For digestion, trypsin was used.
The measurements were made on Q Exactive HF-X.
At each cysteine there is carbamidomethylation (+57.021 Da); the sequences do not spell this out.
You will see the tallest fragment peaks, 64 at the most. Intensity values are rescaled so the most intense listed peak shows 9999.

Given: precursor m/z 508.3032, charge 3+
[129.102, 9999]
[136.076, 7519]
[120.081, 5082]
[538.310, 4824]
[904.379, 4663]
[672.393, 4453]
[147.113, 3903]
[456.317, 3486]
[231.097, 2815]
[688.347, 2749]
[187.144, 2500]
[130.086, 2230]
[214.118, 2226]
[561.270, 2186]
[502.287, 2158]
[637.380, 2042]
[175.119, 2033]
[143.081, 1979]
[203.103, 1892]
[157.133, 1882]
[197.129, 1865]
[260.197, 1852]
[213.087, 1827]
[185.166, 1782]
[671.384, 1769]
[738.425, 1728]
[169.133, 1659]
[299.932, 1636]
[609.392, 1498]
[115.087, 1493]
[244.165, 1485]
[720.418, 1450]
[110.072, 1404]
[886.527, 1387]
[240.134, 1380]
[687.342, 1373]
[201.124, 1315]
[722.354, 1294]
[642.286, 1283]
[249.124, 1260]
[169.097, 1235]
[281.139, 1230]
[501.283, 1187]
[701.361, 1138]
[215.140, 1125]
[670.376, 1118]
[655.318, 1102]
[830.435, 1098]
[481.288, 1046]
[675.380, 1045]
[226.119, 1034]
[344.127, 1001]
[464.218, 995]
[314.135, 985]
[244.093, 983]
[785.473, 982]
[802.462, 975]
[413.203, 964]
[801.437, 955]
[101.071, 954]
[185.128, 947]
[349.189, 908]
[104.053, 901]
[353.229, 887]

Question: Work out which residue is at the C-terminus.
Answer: Lysine, K.

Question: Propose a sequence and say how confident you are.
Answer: RPVQGVTISEPVIK (99%)

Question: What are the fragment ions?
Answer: 101.071 imm. Q; 129.102 y1-H2O; 130.086 y1-NH3; 147.113 y1; 260.197 y2; 314.135 int(SEP); 353.229 b3; 413.203 int(SEPV); 456.317 y4; 481.288 b4; 538.310 b5; 637.380 b6; 672.393 y6; 720.418 b7-H2O; 738.425 b7; 785.473 y7; 886.527 y8

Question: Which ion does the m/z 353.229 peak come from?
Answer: The ion at m/z 353.229 is b3, corresponding to the first 3 residues (RPV), charge 1+.